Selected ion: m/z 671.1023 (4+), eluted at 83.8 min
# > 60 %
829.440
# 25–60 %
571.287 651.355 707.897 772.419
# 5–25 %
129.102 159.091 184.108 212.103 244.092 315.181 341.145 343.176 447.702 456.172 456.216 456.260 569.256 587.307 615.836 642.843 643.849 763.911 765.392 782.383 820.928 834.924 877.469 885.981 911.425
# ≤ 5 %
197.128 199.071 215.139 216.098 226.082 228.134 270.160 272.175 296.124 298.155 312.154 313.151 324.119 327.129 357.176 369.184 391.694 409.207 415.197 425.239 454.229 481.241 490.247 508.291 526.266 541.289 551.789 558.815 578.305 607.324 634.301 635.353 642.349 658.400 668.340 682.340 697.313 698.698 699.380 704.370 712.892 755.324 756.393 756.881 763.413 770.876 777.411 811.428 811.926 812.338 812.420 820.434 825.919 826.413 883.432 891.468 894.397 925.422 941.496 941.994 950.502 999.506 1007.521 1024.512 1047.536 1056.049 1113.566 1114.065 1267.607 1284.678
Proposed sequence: (cam)-VWLDPNEINEIANTNSRQNIRK (prob. 75%)
Assigned peaks: a1 129.102; immonium W 159.091; internal PN-CO 184.108; internal PN 212.103; internal NT 216.098; internal NE-H2O 226.082; internal IN 228.134; internal NE 244.092; a2 315.181; internal DPN 327.129; internal PNE 341.145; b2 343.176; internal NEI 357.176; internal WLD 415.197; internal PNEI 454.229; internal DPNE 456.172; b3 456.260; y8^2 508.291; y9^2 558.815; b4 571.287; y10-NH3^2 607.324; y10^2 615.836; y11-H2O^2 642.349; y11-NH3^2 642.843; y11^2 651.355; y5 658.400; b5 668.340; internal PNEINE 697.313; y12-NH3^2 699.380; y18^3 704.370; y12^2 707.897; y13-H2O^2 763.413; y13-NH3^2 763.911; y13^2 772.419; b6 782.383; y14-H2O^2 820.434; y14-NH3^2 820.928; y14^2 829.440; y15-NH3^2 877.469; a7 883.432; y15^2 885.981; b7-NH3 894.397; b7 911.425; y16-H2O^2 941.496; y16-NH3^2 941.994; y16^2 950.502; y17^2 1007.521; b8 1024.512; y18-NH3^2 1047.536; y18^2 1056.049; y19^2 1113.566; y19^2 iso1 1114.065; y11-NH3 1284.678

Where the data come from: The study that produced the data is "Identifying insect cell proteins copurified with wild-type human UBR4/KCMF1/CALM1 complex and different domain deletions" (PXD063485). Sample from Trichoplusia ni. Human UBR4/KCMF1/CALM1 E4 ubiquitin ligase complexes (wild type and deletions of the KCMF1 ZZ-DZB domain, the UBR4 BS2 domain or the UBR4 UBL domain) were purified from insect cells. LC-MS identified insect proteins that copurify with the complexes, looking for proteins lost on domain deletion. Digests with three proteases were used to map the native N-termini of the copurified proteins. Each run is a combined search result covering several complex variants. Sample details: strain: High Five cells; material: purified recombinant human UBR4/KCMF1/CALM1 complex with copurified insect proteins; extract: HisTrap affinity and size-exclusion purification. Digested with trypsin. Data were collected with HCD fragmentation on Orbitrap Exploris 480.